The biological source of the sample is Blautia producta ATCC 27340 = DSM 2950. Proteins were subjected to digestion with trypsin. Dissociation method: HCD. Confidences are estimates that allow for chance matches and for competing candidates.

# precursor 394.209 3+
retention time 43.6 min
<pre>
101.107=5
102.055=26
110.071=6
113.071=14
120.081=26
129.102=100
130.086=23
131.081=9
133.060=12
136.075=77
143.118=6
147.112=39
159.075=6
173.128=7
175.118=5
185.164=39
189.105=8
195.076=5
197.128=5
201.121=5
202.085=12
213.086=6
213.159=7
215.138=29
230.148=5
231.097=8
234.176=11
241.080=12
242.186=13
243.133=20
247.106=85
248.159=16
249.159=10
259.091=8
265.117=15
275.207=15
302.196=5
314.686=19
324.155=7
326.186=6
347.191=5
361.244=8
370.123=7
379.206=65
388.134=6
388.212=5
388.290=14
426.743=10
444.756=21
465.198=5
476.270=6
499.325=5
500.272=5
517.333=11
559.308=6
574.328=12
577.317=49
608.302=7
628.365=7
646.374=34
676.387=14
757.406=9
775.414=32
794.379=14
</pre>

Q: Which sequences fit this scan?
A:
1. EYLEEELKK (prob. 0.99)

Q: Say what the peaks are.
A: 101.11 immonium K, 102.06 a1, 129.10 y1-H2O, 130.09 y1-NH3, 136.08 immonium Y, 147.11 y1, 265.12 a2, 275.21 y2, 314.69 y5-H2O(2+), 370.12 internal-EEE-H2O, 379.21 y6-H2O(2+), 388.13 internal-EEE, 388.21 y6(2+), 388.29 y3, 444.76 y7(2+), 499.33 y4-H2O, 500.27 internal-EELK, 517.33 y4, 628.37 y5-H2O, 646.37 y5, 757.41 y6-H2O, 775.41 y6

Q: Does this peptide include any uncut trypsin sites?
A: 1, located after K8.

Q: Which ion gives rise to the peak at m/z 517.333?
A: Assignment for m/z 517.333: y4, i.e. the last 4 residues (ELKK), charge 1+.